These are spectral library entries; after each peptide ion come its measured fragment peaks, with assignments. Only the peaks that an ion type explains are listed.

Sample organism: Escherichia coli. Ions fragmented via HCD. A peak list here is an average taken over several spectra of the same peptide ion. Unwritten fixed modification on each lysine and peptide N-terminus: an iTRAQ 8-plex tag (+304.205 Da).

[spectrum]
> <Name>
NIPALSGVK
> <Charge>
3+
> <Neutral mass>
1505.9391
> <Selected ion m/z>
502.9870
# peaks
Masse 129.1032, Int. 177 <internal GV-CO>
Masse 141.1032, Int. 251 <internal PA-CO>
Masse 157.0981, Int. 62 <internal GV>
Masse 169.0982, Int. 295 <internal PA>
Masse 201.1246, Int. 54 <internal LS>
Masse 282.1826, Int. 43 <internal IPA>
Masse 305.2114, Int. 181 <intact tag>
Masse 391.2600, Int. 47 <a1>
Masse 419.2549, Int. 999 <b1>
Masse 451.3179, Int. 782 <y1>
Masse 532.3398, Int. 836 <b2>
Masse 550.3868, Int. 89 <y2>
Masse 607.4103, Int. 153 <y3>
Masse 629.3951, Int. 60 <b3>
Masse 672.4348, Int. 96 <a4>
Masse 694.4421, Int. 203 <y4>
Masse 700.4317, Int. 448 <b4>
Masse 807.5270, Int. 35 <y5>
Masse 813.5200, Int. 37 <b5>
Masse 957.5710, Int. 46 <b7>
Match probability: 99%

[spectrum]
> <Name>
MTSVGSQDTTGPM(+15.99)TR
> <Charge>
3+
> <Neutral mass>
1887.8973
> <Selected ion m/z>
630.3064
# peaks
Masse 101.0723, Int. 433 <Q immonium>
Masse 158.0939, Int. 174 <y1-NH3>
Masse 175.1206, Int. 999 <y1>
Masse 276.1689, Int. 193 <y2>
Masse 305.2121, Int. 475 <intact tag>
Masse 436.2535, Int. 734 <b1>
Masse 456.2616, Int. 325 <y4-CH4SO>
Masse 513.2836, Int. 624 <y5-CH4SO>
Masse 519.2896, Int. 233 <b2-H2O>
Masse 520.2536, Int. 264 <y4>
Masse 537.3026, Int. 275 <b2>
Masse 577.2815, Int. 527 <y5>
Masse 606.3246, Int. 702 <b3-H2O>
Masse 614.3301, Int. 485 <y6-CH4SO>
Masse 624.3358, Int. 806 <b3>
Masse 678.3302, Int. 322 <y6>
Masse 705.3965, Int. 208 <b4-H2O>
Masse 715.3796, Int. 420 <y7-CH4SO>
Masse 723.4059, Int. 272 <b4>
Masse 779.3806, Int. 213 <y7>
Masse 780.4269, Int. 403 <b5>
Masse 830.4066, Int. 383 <y8-CH4SO>
Match probability: 99%

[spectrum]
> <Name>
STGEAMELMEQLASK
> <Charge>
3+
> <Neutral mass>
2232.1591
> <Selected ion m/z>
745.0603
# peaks
Masse 101.0717, Int. 188 <Q immonium>
Masse 102.0558, Int. 339 <E immonium>
Masse 104.0536, Int. 899 <M immonium>
Masse 187.0723, Int. 64 <internal GE>
Masse 217.1376, Int. 94 <internal LM-CO>
Masse 233.0964, Int. 98 <internal ME-CO>
Masse 240.0987, Int. 206 <internal EQ-H2O>
Masse 243.1346, Int. 56 <internal EL>
Masse 245.1330, Int. 78 <internal LM>
Masse 258.1097, Int. 161 <internal EQ>
Masse 261.0927, Int. 417 <internal ME>
Masse 305.2106, Int. 195 <intact tag>
Masse 374.1765, Int. 70 <internal MEL>
Masse 389.1503, Int. 107 <internal MEQ>
Masse 392.2434, Int. 114 <b1>
Masse 451.3168, Int. 578 <y1>
Masse 493.2907, Int. 54 <b2>
Masse 538.3491, Int. 648 <y2>
Masse 609.3871, Int. 782 <y3>
Masse 679.3557, Int. 263 <b4>
Masse 722.4774, Int. 233 <y4>
Masse 750.3936, Int. 560 <b5>
Masse 833.5049, Int. 61 <y5-NH3>
Masse 850.5281, Int. 77 <y5>
Masse 881.4362, Int. 318 <b6>
Masse 979.5685, Int. 64 <y6>
Masse 982.4765, Int. 60 <a7>
Masse 1010.4775, Int. 999 <b7>
Masse 1123.5634, Int. 514 <b8>
Masse 1254.6010, Int. 114 <b9>
Masse 1383.6488, Int. 103 <b10>
Match probability: 99%

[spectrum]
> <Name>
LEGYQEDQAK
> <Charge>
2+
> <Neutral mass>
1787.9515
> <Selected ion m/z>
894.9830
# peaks
Masse 101.0717, Int. 89 <Q immonium>
Masse 136.0764, Int. 274 <Y immonium>
Masse 305.2106, Int. 430 <intact tag>
Masse 390.3013, Int. 188 <a1>
Masse 418.2959, Int. 999 <b1>
Masse 451.3182, Int. 656 <y1>
Masse 519.3438, Int. 114 <a2>
Masse 522.3542, Int. 239 <y2>
Masse 547.3394, Int. 589 <b2>
Masse 604.3620, Int. 293 <b3>
Masse 632.4023, Int. 46 <y3-H2O>
Masse 633.3889, Int. 146 <y3-NH3>
Masse 650.4128, Int. 243 <y3>
Masse 739.4291, Int. 200 <a4>
Masse 765.4447, Int. 91 <y4>
Masse 767.4247, Int. 346 <b4>
Masse 1024.5201, Int. 91 <b6>
Masse 1025.5236, Int. 96 <b6+i>
Masse 1139.5482, Int. 289 <b7>
Masse 1242.6160, Int. 103 <y8>
Masse 1267.5977, Int. 100 <b8>
Masse 1371.6698, Int. 96 <y9>
Masse 1372.6566, Int. 108 <y9+i>
Match probability: 99%